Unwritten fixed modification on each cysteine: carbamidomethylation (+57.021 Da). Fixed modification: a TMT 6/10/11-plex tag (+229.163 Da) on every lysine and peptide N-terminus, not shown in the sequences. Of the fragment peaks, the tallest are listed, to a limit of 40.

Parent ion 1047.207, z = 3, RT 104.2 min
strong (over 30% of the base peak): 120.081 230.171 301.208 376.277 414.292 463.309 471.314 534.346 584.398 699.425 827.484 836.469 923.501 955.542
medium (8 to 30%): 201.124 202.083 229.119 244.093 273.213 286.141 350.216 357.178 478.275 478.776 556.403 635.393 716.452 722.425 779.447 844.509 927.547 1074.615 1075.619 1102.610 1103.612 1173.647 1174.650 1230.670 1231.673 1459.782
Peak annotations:
  699.425 b5
  230.171 intact tag
  584.398 b4
  955.542 b7
  463.309 y2
  471.314 b3
  301.208 b1
  836.469 y7
  120.081 immonium F
  827.484 b6
  376.277 y1
  414.292 b2
  923.501 y8
  534.346 y3
  635.393 y4
  244.093 internal DQ
  556.403 a4
  1103.612 b8 13C
  779.447 y6
  722.425 y5
  1102.610 b8
  1231.673 b10 13C
  927.547 a7
  1174.650 b9 13C
  273.213 a1
  286.141 internal GLD
  202.083 internal NS
  1230.670 b10
  229.119 internal LD
  1173.647 b9
  1075.619 a8 13C
  201.124 internal LD-28
  357.178 internal LDQ
  1074.615 a8
Best hit: ALGLDQQFAGLDLNSSDNQSGGSTASK [confident, 99%]
Mods: only the fixed ones
Theoretical neutral mass: 3138.5835 Da
Share of listed intensity explained: 94%
Precursor neutral mass: 3138.599 Da

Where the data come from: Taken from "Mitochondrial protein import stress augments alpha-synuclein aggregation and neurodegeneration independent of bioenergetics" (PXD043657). This sample is of Mus musculus origin. Conditions of this sample: material: spinal cord, Triton X-100 insoluble fraction; extract: 0.5% Triton X-100 insoluble fraction. Digestion enzyme: trypsin. The peptides were measured on Orbitrap Fusion Lumos.